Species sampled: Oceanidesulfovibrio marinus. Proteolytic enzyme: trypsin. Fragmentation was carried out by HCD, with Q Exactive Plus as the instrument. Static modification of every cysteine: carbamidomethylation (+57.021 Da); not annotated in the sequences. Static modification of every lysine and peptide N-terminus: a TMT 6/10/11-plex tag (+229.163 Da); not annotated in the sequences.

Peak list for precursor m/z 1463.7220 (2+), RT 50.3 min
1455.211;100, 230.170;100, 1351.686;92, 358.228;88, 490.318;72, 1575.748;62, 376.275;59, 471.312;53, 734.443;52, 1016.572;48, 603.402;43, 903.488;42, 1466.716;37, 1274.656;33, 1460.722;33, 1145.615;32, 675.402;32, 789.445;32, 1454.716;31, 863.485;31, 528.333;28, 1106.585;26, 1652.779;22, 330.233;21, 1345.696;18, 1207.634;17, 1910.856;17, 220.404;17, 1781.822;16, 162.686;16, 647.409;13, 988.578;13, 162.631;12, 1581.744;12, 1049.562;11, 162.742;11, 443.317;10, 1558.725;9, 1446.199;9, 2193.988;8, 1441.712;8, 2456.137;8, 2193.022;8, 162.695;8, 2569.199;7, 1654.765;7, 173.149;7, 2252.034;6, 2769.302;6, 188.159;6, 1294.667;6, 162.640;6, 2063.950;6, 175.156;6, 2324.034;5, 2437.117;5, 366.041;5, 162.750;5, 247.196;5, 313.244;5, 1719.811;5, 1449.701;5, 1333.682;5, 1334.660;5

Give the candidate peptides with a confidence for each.
QLGFNNIEEADDGSTGWEMLNK - 0.99

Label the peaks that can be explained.
230.170 is tag ion | 330.233 is a1 | 358.228 is b1 | 376.275 is y1 | 443.317 is a2 | 471.312 is b2 | 490.318 is y2 | 528.333 is b3 | 603.402 is y3 | 647.409 is a4 | 675.402 is b4 | 734.443 is y4 | 789.445 is b5 | 863.485 is y5 | 903.488 is b6 | 988.578 is a7 | 1016.572 is b7 | 1049.562 is y6 | 1106.585 is y7 | 1145.615 is b8 | 1207.634 is y8 | 1274.656 is b9 | 1294.667 is y9 | 1333.682 is y10-H2O | 1334.660 is y10-NH3 | 1345.696 is b10 | 1351.686 is y10 | 1454.716 is parent-H2O^2 | 1455.211 is parent-NH3^2 | 1460.722 is b11 | 1466.716 is y11 | 1558.725 is b12-NH3 | 1575.748 is b12 | 1581.744 is y12 | 1652.779 is y13 | 1719.811 is b14 | 1781.822 is y14 | 1910.856 is y15 | 2063.950 is b17 | 2252.034 is y18 | 2324.034 is b19 | 2437.117 is b20 | 2456.137 is y20 | 2569.199 is y21